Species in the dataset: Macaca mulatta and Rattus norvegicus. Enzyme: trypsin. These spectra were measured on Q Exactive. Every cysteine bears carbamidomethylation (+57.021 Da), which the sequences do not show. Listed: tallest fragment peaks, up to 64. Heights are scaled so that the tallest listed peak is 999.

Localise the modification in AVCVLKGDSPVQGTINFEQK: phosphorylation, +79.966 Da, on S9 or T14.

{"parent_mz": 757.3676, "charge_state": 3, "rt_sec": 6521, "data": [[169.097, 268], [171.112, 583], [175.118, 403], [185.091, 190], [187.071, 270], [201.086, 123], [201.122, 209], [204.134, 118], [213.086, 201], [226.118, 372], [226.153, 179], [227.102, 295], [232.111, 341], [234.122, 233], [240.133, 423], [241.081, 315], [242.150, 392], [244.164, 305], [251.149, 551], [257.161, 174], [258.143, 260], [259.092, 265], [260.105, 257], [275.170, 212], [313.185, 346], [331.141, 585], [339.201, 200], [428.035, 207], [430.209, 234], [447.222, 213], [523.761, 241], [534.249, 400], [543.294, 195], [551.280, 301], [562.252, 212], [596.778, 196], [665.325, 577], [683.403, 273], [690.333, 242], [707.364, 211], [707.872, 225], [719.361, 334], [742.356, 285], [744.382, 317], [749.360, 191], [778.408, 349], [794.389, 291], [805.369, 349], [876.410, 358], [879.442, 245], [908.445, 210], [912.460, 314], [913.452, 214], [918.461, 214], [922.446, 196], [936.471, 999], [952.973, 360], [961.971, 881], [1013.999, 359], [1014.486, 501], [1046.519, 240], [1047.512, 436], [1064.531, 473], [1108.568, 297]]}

The peptide is AVCVLKGDS[+79.9663]PVQGTINFEQK; the site is S9. There is a fit between y(7) at 879.442, y(8) at 936.471 and y(9) at 1064.531 and S9, and none between y(7) at 879.442, y(8) at 936.471 and y(9) at 1064.531 and T14.

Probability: 99%
Peaks accounted for: 171.112 -> b(2), 232.111 -> int. VC-CO, 257.161 -> y(2)-H2O, 258.143 -> y(2)-NH3, 260.105 -> int. VC, 275.170 -> y(2), 331.141 -> b(3), 430.209 -> b(4), 523.761 -> y(9)-H2O++, 534.249 -> y(4)-NH3, 543.294 -> b(5), 551.280 -> y(4), 665.325 -> y(5), 778.408 -> y(6), 794.389 -> b(15)-H2O++, 879.442 -> y(7), 912.460 -> b(9)-H3PO4, 918.461 -> y(8)-H2O, 936.471 -> y(8), 961.971 -> y(17)-NH3++, 1046.519 -> y(9)-H2O, 1047.512 -> y(9)-NH3, 1064.531 -> y(9), 1108.568 -> b(11)-H3PO4